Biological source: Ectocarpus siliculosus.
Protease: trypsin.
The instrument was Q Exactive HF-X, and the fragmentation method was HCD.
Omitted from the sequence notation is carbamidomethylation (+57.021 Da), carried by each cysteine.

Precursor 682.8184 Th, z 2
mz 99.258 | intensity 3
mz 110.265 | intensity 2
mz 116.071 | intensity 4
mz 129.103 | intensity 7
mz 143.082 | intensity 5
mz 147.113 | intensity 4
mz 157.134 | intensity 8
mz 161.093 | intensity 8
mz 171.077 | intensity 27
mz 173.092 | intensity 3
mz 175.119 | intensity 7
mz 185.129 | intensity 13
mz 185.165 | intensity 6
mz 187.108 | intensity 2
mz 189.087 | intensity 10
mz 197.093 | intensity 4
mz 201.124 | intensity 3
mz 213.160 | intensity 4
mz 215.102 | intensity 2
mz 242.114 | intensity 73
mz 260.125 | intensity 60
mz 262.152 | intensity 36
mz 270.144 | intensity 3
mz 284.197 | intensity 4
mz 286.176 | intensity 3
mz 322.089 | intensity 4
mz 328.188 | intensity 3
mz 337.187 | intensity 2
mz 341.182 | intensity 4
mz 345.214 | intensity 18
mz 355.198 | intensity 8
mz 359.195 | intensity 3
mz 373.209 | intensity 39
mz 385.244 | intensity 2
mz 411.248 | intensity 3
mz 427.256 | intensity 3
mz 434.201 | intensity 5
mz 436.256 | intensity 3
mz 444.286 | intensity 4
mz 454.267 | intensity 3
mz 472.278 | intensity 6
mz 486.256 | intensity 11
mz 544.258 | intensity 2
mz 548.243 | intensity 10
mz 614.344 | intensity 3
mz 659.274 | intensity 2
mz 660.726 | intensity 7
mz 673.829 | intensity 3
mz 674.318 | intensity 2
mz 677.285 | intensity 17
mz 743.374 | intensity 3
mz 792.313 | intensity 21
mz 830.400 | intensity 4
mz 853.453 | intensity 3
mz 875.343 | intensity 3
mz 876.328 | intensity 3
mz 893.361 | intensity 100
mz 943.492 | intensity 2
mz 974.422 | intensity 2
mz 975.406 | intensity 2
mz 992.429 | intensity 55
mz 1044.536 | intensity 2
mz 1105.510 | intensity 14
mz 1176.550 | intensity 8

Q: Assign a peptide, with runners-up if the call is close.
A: STALVTDENGDSR (secure, 99%)

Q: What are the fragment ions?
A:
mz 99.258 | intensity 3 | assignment ?
mz 110.265 | intensity 2 | assignment ?
mz 116.071 | intensity 4 | assignment ?
mz 129.103 | intensity 7 | assignment ?
mz 143.082 | intensity 5 | assignment ?
mz 147.113 | intensity 4 | assignment ?
mz 157.134 | intensity 8 | assignment int. AL-CO
mz 161.093 | intensity 8 | assignment a2
mz 171.077 | intensity 27 | assignment b2-H2O
mz 173.092 | intensity 3 | assignment int. TA
mz 175.119 | intensity 7 | assignment y1
mz 185.129 | intensity 13 | assignment int. AL
mz 185.165 | intensity 6 | assignment int. LV-CO
mz 187.108 | intensity 2 | assignment ?
mz 189.087 | intensity 10 | assignment b2
mz 197.093 | intensity 4 | assignment ?
mz 201.124 | intensity 3 | assignment int. VT
mz 213.160 | intensity 4 | assignment int. LV
mz 215.102 | intensity 2 | assignment ?
mz 242.114 | intensity 73 | assignment b3-H2O
mz 260.125 | intensity 60 | assignment b3
mz 262.152 | intensity 36 | assignment y2
mz 270.144 | intensity 3 | assignment ?
mz 284.197 | intensity 4 | assignment int. ALV
mz 286.176 | intensity 3 | assignment int. TAL
mz 322.089 | intensity 4 | assignment ?
mz 328.188 | intensity 3 | assignment ?
mz 337.187 | intensity 2 | assignment ?
mz 341.182 | intensity 4 | assignment ?
mz 345.214 | intensity 18 | assignment a4
mz 355.198 | intensity 8 | assignment b4-H2O
mz 359.195 | intensity 3 | assignment ?
mz 373.209 | intensity 39 | assignment b4
mz 385.244 | intensity 2 | assignment int. TALV
mz 411.248 | intensity 3 | assignment ?
mz 427.256 | intensity 3 | assignment ?
mz 434.201 | intensity 5 | assignment y4
mz 436.256 | intensity 3 | assignment ?
mz 444.286 | intensity 4 | assignment a5
mz 454.267 | intensity 3 | assignment b5-H2O
mz 472.278 | intensity 6 | assignment b5
mz 486.256 | intensity 11 | assignment ?
mz 544.258 | intensity 2 | assignment y10-H2O^2+
mz 548.243 | intensity 10 | assignment y5
mz 614.344 | intensity 3 | assignment ?
mz 659.274 | intensity 2 | assignment y6-H2O
mz 660.726 | intensity 7 | assignment ?
mz 673.829 | intensity 3 | assignment ?
mz 674.318 | intensity 2 | assignment ?
mz 677.285 | intensity 17 | assignment y6
mz 743.374 | intensity 3 | assignment ?
mz 792.313 | intensity 21 | assignment y7
mz 830.400 | intensity 4 | assignment ?
mz 853.453 | intensity 3 | assignment ?
mz 875.343 | intensity 3 | assignment y8-H2O
mz 876.328 | intensity 3 | assignment y8-NH3
mz 893.361 | intensity 100 | assignment y8
mz 943.492 | intensity 2 | assignment ?
mz 974.422 | intensity 2 | assignment y9-H2O
mz 975.406 | intensity 2 | assignment y9-NH3
mz 992.429 | intensity 55 | assignment y9
mz 1044.536 | intensity 2 | assignment ?
mz 1105.510 | intensity 14 | assignment y10
mz 1176.550 | intensity 8 | assignment y11